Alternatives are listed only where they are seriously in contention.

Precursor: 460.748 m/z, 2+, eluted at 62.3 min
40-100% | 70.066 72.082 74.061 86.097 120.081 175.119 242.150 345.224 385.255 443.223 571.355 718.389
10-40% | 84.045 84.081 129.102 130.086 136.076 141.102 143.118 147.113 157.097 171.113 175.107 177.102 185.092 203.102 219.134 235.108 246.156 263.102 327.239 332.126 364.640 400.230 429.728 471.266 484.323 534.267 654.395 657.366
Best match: TTM(ox)SVPLR (0.99)
Modified residues: oxidation on M3; Chemical formula: C38H69N11O13S; Bonds covered: 5 of 7; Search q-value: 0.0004; Observed mass: 919.481 Da
Identified fragments: 86.097 (immonium L/I); 175.119 (y1); 385.255 (y3); 72.082 (immonium V); 571.355 (y5); 74.061 (a1); 70.066 (immonium P); 718.389 (y6); 654.395 (y6-CH4SO); 175.107 (a2); 203.102 (b2); 185.092 (b2-H2O); 484.323 (y4); 332.126 (b3-H2O)

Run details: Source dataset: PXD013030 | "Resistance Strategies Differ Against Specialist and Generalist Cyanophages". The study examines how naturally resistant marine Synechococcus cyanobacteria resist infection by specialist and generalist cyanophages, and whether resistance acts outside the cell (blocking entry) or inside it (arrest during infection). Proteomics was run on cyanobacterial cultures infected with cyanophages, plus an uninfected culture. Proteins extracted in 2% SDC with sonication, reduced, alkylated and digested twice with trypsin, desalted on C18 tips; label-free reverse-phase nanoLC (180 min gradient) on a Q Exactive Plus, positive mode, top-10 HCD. The sample: organism: Synechococcus; treatment: cyanophage infection. The protein sample was treated with trypsin for digestion. Fragmented by HCD.